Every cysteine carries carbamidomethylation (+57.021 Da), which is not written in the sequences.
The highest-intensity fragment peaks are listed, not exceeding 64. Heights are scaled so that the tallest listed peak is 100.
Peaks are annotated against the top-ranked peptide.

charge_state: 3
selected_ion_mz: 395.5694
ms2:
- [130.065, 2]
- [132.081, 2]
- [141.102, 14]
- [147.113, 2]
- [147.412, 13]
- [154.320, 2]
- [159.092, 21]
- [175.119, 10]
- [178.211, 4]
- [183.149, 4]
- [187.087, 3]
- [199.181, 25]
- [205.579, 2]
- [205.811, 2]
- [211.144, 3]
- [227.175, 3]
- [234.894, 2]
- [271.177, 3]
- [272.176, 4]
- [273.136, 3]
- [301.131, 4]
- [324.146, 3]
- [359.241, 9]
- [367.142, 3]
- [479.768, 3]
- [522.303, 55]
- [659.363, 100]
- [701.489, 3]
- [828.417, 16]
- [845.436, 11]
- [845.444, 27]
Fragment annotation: [(175.119, "y1 +R"), (359.241, "y3 +AL"), (522.303, "y4 +Y"), (659.363, "y5 +H"), (845.444, "y6 +W"), (479.768, "y7(2+) +L"), (227.175, "b2 +II"), (271.177, "y2-NH3"), (828.417, "y6-NH3"), (199.181, "a2"), (273.136, "internal HY-CO"), (301.131, "internal HY"), (324.146, "internal WH"), (159.092, "imm. W")]
Putative peptide: IILWHYALR [high]
Modifications: none
Chemical formula: C59H89N15O11
Calculated monoisotopic mass: 1183.6866 Da
Precursor mass error: -0.2 ppm
Explained intensity: 79%
Backbone bonds with an ion: 6 of 8
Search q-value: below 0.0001
Order not shown by the fragments: A7-L8

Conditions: Organisms in this study: Spodoptera frugiperda and Trichoplusia ni. Digestion: trypsin. Multiply charged fragments may be listed at their singly charged m/z, since the data were charge-deconvoluted.